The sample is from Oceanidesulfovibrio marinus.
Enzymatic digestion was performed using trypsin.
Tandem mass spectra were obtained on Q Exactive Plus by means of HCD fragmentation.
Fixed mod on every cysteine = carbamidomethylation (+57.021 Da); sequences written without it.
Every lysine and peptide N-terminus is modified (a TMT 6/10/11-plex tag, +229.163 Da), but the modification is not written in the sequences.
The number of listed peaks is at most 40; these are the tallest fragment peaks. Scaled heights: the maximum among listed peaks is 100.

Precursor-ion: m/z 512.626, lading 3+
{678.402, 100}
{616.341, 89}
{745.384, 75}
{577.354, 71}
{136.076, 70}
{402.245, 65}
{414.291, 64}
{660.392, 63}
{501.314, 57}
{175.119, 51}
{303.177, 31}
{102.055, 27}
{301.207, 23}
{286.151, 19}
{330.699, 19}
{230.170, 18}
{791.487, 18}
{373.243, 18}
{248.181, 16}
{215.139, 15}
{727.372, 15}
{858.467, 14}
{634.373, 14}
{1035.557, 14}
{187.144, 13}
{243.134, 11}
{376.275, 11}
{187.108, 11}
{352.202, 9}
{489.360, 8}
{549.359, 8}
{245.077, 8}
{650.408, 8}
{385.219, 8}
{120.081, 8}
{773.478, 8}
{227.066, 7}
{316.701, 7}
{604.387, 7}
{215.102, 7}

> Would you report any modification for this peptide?
No, none.

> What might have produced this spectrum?
1) ALYTLEDVVQR (prob. 99%)

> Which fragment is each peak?
| m/z | ion |
|---|---|
| 102.055 | imm E |
| 136.076 | imm Y |
| 175.119 | y1 |
| 187.108 | int(DV-CO) |
| 187.144 | int(TL-CO) |
| 215.102 | int(DV) |
| 215.139 | int(TL) |
| 227.066 | int(ED-H2O) |
| 230.170 | whole tag |
| 243.134 | int(LE) |
| 245.077 | int(ED) |
| 286.151 | y2-NH3 |
| 301.207 | b1 |
| 303.177 | y2 |
| 385.219 | y3-NH3 |
| 402.245 | y3 |
| 414.291 | b2 |
| 501.314 | y4 |
| 549.359 | a3 |
| 577.354 | b3 |
| 616.341 | y5 |
| 650.408 | a4 |
| 660.392 | b4-H2O |
| 678.402 | b4 |
| 727.372 | y6-H2O |
| 745.384 | y6 |
| 773.478 | b5-H2O |
| 791.487 | b5 |
| 858.467 | y7 |
| 1035.557 | b7 |

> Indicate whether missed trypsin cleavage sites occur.
None were missed.